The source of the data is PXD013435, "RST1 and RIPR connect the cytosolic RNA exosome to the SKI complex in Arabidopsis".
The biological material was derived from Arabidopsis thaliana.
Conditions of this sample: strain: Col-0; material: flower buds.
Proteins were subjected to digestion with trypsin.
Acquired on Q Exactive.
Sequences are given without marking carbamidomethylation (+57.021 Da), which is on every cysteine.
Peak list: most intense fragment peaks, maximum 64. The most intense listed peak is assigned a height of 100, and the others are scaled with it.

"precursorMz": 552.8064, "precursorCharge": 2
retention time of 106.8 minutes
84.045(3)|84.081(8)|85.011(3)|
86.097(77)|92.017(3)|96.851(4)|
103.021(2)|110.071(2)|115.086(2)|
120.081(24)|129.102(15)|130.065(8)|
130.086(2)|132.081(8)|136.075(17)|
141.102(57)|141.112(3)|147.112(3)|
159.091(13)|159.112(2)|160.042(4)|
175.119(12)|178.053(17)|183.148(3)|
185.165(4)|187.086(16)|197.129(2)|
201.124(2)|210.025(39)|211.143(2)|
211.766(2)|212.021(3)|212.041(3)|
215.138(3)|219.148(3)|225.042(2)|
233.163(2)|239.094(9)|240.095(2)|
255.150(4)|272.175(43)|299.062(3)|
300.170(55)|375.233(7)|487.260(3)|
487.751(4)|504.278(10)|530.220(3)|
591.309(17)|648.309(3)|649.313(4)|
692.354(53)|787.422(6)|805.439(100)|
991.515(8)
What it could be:
* LWLTSESLR (99%)
Modifications: none | Elemental formula: C50H81N13O15 | Precursor mass error: +0.7 ppm | Backbone bonds with an ion: 7 of 8 | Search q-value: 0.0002 | Measured neutral mass: 1103.598 Da | Order taken from the database: S7-L8
Assigned peaks:
175.119,y1 +R
375.233,y3 +SL
504.278,y4 +E
591.309,y5 +S
692.354,y6 +T
805.439,y7 +L
991.515,y8 +W
300.170,b2 +LW
787.422,y7-H2O
487.751,y8-NH3^2
272.175,a2
197.129,int LT-H2O
201.124,int SL
215.138,int LT
84.045,immonium E-H2O
86.097,immonium L/I
159.091,immonium W